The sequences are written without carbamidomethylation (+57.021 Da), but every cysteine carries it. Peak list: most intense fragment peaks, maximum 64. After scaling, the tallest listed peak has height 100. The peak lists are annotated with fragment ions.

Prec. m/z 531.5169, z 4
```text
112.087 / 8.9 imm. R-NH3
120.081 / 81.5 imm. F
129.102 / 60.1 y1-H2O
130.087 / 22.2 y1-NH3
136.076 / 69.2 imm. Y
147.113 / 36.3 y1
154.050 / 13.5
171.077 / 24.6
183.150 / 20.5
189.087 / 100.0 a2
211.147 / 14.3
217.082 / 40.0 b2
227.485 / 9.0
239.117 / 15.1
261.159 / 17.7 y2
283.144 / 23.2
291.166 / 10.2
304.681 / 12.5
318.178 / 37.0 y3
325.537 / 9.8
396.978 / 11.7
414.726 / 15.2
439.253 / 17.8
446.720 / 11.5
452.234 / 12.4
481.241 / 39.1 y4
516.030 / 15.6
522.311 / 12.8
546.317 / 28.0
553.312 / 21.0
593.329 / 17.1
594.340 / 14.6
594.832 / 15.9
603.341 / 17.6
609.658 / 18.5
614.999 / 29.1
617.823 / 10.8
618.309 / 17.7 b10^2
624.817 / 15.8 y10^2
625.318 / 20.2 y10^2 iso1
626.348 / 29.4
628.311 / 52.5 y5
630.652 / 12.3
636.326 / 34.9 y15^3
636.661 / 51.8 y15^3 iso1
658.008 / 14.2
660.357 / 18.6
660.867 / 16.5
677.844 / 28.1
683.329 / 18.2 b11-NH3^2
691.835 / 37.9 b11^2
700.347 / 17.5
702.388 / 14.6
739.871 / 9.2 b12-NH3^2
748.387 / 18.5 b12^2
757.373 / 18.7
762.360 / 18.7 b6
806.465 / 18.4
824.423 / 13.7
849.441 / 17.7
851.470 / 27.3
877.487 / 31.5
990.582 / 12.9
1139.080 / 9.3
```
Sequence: SEFRQNLGRM[Oxidation]FIFYGNK [0.65] or SEFRQNLGRMYLFYGNK [0.35]
More than one peptide fits the precursor and some of the fragments.
Observed mass: 2122.038 Da

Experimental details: This sample is of Homo sapiens origin. Peptides were produced with trypsin as the protease. Fragmentation: HCD.